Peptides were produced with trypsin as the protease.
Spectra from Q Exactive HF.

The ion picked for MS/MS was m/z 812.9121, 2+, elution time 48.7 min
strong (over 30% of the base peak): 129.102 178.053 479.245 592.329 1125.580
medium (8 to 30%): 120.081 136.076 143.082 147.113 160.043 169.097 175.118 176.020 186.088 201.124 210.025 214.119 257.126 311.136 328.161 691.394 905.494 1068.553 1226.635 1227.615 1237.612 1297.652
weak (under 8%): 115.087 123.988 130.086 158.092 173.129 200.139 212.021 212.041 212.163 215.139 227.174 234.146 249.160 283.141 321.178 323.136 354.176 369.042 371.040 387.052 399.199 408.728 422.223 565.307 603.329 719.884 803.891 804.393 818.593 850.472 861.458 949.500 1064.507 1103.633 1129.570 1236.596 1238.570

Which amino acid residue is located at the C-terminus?
It is lysine (K).

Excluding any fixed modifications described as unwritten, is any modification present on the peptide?
No modification to report.

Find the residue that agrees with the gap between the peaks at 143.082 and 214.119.
Subtraction gives 71.037, which matches the residue mass of alanine (A) (71.037).

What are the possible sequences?
AAANATGYDVVLGTSSK
Estimated confidence: confident, 99%
Other contenders: none close

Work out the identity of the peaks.
115.09: a2; 129.10: y1-18; 130.09: y1-17; 136.08: Imm-Y; 143.08: b2; 147.11: y1; 158.09: internal-AN-28; 186.09: internal-AN; 214.12: b3; 234.15: y2; 257.13: internal-AAN; 311.14: b4-17; 321.18: y3; 328.16: b4; 399.20: b5; 422.22: y4; 479.25: y5; 592.33: y6; 691.39: y7; 804.39: precursor-17^2; 905.49: y9; 1068.55: y10; 1125.58: y11; 1226.64: y12; 1297.65: y13

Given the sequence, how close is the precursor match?
Calc. m/z 812.9125, error -0.5 ppm.

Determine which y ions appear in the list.
y1, y2, y3, y4, y5, y6, y7, y9, y10, y11, y12 and y13.

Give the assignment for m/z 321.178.
The identity of the m/z 321.178 peak is y3: the last 3 residues (SSK), charge 1+.